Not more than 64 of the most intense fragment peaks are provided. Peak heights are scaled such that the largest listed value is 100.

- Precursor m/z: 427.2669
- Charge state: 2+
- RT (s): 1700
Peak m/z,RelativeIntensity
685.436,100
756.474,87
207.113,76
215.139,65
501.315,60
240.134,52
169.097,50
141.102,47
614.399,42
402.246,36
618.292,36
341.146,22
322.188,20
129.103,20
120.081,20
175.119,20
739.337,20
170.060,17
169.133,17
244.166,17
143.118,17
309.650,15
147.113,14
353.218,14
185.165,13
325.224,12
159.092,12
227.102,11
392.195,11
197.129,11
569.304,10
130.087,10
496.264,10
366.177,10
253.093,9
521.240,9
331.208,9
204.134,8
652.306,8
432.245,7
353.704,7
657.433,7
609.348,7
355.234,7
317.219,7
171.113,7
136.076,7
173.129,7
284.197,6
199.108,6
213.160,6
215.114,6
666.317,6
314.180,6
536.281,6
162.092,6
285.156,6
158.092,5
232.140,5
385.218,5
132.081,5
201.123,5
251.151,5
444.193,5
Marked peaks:
685.436,y7
756.474,y8
501.315,y5
240.134,b3
169.097,b2
141.102,a2
614.399,y6
402.246,y4
175.119,y1
143.118,VA-CO internal
353.218,b4
185.165,LV-CO internal
325.224,a4
331.208,y3
355.234,AALV internal
171.113,VA internal
284.197,ALV internal
213.160,LV internal
215.114,y2-NH3
314.180,y3-NH3
158.092,y1-NH3
232.140,y2
385.218,y4-NH3
Best hit: PAALVAVGR
Posterior probability: 0.99
Modifications: none | Molecular formula: C38H68N12O10 | Precursor error: +1.3 ppm | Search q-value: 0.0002 | Neutral mass: 852.519 Da | Order not fixed by the main ion series: none

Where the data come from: The material is from Moorella thermoacetica ATCC 39073. The protease used was trypsin. Setup: Orbitrap Fusion Lumos, HCD.